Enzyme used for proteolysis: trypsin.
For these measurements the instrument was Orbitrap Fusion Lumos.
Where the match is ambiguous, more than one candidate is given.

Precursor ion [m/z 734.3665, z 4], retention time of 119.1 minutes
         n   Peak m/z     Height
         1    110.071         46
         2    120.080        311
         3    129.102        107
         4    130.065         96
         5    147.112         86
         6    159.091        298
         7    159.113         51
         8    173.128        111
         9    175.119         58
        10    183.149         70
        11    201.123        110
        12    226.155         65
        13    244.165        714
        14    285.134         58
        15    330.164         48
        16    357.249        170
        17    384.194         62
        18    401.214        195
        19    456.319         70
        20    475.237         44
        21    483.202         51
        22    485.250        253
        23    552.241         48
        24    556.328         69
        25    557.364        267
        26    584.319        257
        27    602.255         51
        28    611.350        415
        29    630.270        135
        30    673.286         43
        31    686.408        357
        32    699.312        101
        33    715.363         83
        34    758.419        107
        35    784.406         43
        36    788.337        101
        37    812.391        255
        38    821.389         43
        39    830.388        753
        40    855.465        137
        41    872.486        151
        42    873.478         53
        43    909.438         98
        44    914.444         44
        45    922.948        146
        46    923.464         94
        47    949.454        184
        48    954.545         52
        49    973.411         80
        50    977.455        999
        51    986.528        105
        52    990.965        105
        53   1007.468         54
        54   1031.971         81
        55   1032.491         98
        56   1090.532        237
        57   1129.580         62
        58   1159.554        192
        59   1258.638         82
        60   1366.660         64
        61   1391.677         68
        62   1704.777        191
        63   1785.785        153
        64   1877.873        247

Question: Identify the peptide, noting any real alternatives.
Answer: SIFHVMDFISVDKENDANWETVLPK
ID confidence: 99%

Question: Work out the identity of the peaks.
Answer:
- b8, 977.455
- b7, 830.388
- y2, 244.165
- y6, 686.408
- imm. F, 120.080
- imm. W, 159.091
- y5, 557.364
- b5, 584.319
- b4, 485.250
- b16, 1877.873
- b9, 1090.532
- b10-H2O, 1159.554
- a8, 949.454
- y3, 357.249
- y7, 872.486
- y16^2, 922.948
- y7-NH3, 855.465
- a2, 173.128
- b2, 201.123
- y1-H2O, 129.102
- y8, 986.528
- y1, 147.112
- b6, 715.363
- b11-H2O, 1258.638
- b18^2, 1031.971
- y4, 456.319
- b12, 1391.677
- y2-H2O, 226.155
- FH internal, 285.134
- HVMD internal, 483.202
- ETV internal, 330.164
- imm. H, 110.071
- y16-NH3^2, 914.444
- y14-NH3^2, 821.389

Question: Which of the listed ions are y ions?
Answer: y1, y2, y3, y4, y5, y6, y7, y8 and y16.